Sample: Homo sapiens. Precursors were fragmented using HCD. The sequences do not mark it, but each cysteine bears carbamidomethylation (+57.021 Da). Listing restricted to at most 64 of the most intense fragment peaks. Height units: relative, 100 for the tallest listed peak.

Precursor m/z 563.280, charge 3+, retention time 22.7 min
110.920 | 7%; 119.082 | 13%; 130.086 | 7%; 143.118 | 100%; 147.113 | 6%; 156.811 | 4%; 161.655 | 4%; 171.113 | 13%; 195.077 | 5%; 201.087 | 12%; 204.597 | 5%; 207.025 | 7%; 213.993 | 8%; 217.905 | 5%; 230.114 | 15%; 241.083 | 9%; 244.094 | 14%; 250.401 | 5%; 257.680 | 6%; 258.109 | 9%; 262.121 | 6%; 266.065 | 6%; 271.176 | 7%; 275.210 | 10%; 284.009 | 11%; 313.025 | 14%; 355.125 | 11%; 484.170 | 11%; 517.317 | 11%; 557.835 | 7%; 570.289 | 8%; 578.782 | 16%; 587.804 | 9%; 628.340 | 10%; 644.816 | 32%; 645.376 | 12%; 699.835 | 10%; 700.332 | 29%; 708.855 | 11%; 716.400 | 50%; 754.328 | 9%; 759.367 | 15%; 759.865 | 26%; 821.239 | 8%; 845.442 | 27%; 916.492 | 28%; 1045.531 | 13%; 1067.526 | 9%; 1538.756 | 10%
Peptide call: GLTQDQEAEAQQNKK
Estimated confidence: 0.99
Modified residues: none
Chemical formula: C68H114N22O28
Theoretical neutral mass: 1686.8173 Da
Bonds covered: 11 of 14
Protein match: Reticulophagy regulator 1 (RETREG1, Q9H6L5)
Protein positions: 471-485
Taxon: Homo sapiens
Measured neutral mass: 1686.818 Da
Stretches of unproven order: G1-L2, D5-Q6, Q12-N13
Fragment annotation: 130.086 [y1-NH3], 143.118 [a2], 147.113 [y1], 171.113 [b2], 201.087 [EA internal], 230.114 [TQ internal], 244.094 [QD internal], 258.109 [QE internal], 275.210 [y2], 517.317 [y4], 578.782 [y10-NH3++], 628.340 [y5-NH3], 644.816 [y11++], 645.376 [y5], 699.835 [y12-H2O++], 700.332 [y12-NH3++], 708.855 [y12++], 716.400 [y6], 754.328 [b7-H2O], 759.367 [y13++], 759.865 [y13++ isotope], 845.442 [y7], 916.492 [y8], 1045.531 [y9]